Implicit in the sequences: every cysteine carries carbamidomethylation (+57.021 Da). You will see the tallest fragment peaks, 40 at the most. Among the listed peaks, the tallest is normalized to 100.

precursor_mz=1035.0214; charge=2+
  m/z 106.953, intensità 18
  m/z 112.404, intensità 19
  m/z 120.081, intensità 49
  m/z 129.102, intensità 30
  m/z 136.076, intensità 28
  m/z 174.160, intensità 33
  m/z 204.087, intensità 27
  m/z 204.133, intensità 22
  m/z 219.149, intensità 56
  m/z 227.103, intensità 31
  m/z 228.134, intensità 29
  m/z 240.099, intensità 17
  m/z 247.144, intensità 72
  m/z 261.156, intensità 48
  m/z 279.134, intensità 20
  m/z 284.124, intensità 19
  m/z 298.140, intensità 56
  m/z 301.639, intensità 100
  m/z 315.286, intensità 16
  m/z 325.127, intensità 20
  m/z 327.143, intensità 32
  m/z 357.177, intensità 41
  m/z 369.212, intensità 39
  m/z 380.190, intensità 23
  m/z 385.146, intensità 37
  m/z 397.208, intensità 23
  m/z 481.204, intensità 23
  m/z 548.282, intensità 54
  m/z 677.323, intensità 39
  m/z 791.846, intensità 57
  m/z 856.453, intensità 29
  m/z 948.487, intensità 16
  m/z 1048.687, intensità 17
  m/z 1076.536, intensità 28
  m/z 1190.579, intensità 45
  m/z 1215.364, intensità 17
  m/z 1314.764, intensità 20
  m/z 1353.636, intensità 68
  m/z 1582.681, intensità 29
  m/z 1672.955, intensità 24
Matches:
- FVLNELYNGQTLETWGGK (0.90)
Mods: none
Elemental formula: C95H141N23O29
Monoisotopic mass: 2068.0266 Da
Matched intensity: 42%
Cleavages seen: 8 of 17
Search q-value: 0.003
Measured neutral mass: 2068.028 Da
Order not fixed by the main ion series: F1-V2, L3-L6, G9-L12, T14-W15, G17-K18
Interpreted peaks:
immonium F: 120.081
y1-H2O: 129.102
immonium Y: 136.076
y2: 204.133
a2: 219.149
b2: 247.144
y3: 261.156
int. LNE: 357.177
y5: 548.282
y6: 677.323
y10: 1076.536
y11: 1190.579
y12: 1353.636

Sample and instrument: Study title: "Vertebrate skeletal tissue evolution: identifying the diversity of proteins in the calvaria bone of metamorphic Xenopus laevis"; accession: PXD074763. Sample species: Xenopus laevis. Experimental condition: material: calvaria bone (frontoparietal); time: stage NF60 (metamorphic tadpole). Enzyme: trypsin. The spectra come from Q Exactive HF-X, and fragmentation was by HCD.